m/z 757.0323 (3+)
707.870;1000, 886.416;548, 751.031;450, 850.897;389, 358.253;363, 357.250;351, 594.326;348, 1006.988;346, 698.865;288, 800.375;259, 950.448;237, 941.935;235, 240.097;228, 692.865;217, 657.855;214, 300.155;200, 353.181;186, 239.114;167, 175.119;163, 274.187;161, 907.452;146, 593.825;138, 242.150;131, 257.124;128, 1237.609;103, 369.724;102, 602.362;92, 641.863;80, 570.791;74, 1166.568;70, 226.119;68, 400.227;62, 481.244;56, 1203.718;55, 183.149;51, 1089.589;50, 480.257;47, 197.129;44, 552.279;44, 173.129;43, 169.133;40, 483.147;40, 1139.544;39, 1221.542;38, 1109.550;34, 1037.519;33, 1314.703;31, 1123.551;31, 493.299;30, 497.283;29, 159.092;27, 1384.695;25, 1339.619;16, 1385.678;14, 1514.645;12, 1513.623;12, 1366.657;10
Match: QQLQATGDASESAEDIFFRR
How sure: good
Formula: C96H149N29O35; Precursor error: -0.9 ppm; Intensity explained: 46%; Backbone bonds with an ion: 8 of 19; Protein: Splicing factor Cactin (Cactin, Q9CS00); Position in protein: 604-623; Protein's organism: Mus musculus; Measured neutral mass: 2268.075 Da; Order taken from the database: G7-E11, S12-D15, I16-R19
Interpreted peaks: 175.119 = y1; 369.724 = y5++; 570.791 = y9++; 800.375 = y14++; 850.897 = y15++; 886.416 = y16++; 950.448 = y17++; 1006.988 = y18++; 257.124 = b2; 1123.551 = y9-NH3; 1339.619 = y11-NH3; 941.935 = y17-NH3++; 239.114 = b2-H2O; 240.097 = b2-NH3; 353.181 = b3-NH3; 480.257 = b4-H2O; 481.244 = b4-NH3; 552.279 = b5-NH3; 751.031 = parent-H2O+++; 242.150 = int(QL)

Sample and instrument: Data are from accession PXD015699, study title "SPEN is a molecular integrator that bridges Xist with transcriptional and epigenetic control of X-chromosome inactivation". Species: Mus musculus. Conditions of this sample: material: nuclear extract; extract: GFP-trap immunoprecipitate. Digest: trypsin. Fragmentation by HCD; spectra measured on Q Exactive HF-X.